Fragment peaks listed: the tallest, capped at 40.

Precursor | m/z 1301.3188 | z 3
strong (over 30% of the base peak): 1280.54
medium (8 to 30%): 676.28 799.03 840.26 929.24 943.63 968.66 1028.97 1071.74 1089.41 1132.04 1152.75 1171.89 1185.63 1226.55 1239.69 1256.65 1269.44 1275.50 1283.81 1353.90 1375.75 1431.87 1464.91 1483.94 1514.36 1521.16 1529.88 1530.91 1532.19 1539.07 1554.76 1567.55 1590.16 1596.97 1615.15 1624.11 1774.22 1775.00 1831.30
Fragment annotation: 1283.81 -> b13, 1624.11 -> b32++, 968.66 -> y9, 1831.30 -> b36++, 1071.74 -> b21-H2O++, 1567.55 -> b31++, 1152.75 -> y11 or b23++, 1028.97 -> y30+++, 1532.19 -> b30++, 1375.75 -> b27++, 799.03 -> b16++, 1483.94 -> y14 or b15, 1615.15 -> b32-H2O++, 1596.97 -> b16
ID: SIMGVMSLGVGK(+8.01)DAEITIYADGSDESDAIQAISDVLSK(+8.01)
Est. probability: 0.90
Molecular formula: C153[13C]12H273N37[15N]4O62S2 | Calculated mass: 3900.9195 Da | Precursor error: +3.9 ppm | Bonds covered: 9 of 37 | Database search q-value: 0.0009 | From protein: Phosphocarrier protein HPr (ptsH, P0A0E3) | Location: 46-83

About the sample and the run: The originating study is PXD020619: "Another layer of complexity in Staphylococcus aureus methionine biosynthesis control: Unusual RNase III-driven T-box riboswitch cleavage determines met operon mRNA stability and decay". Species of origin: Staphylococcus aureus subsp. aureus str. Newman. The proteins were cleaved with trypsin. Fragmentation | CID. Fragment m/z values are accurate only to about 0.5.